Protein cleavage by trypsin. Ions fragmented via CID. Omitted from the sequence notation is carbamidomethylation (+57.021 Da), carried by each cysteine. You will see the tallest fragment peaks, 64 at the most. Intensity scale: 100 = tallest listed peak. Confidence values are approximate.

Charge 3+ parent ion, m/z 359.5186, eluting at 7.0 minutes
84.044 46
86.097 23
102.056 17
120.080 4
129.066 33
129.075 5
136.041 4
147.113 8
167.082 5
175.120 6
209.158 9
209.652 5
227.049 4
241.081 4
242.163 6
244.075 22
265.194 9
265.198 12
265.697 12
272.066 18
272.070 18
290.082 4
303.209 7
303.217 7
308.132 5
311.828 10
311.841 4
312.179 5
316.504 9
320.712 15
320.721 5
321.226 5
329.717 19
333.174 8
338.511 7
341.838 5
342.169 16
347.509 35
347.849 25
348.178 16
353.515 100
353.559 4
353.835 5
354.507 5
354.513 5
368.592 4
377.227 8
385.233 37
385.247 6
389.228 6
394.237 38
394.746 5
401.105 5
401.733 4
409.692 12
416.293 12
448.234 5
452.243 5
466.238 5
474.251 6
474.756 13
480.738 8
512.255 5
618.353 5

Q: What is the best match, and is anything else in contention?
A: ECEEIIRK [0.99]

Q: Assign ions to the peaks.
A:
147.113	y1
303.217	y2
416.293	y3
265.194	y4²⁺
329.717	y5²⁺
394.237	y6²⁺
474.251	y7²⁺
316.504	y7³⁺
290.082	b2
320.712	y5-H2O²⁺
385.233	y6-H2O²⁺
272.070	b2-H2O
401.105	b3-H2O
102.056	a1
353.515	p-H2O³⁺
84.044	imm(E-H2O)
86.097	imm(L/I)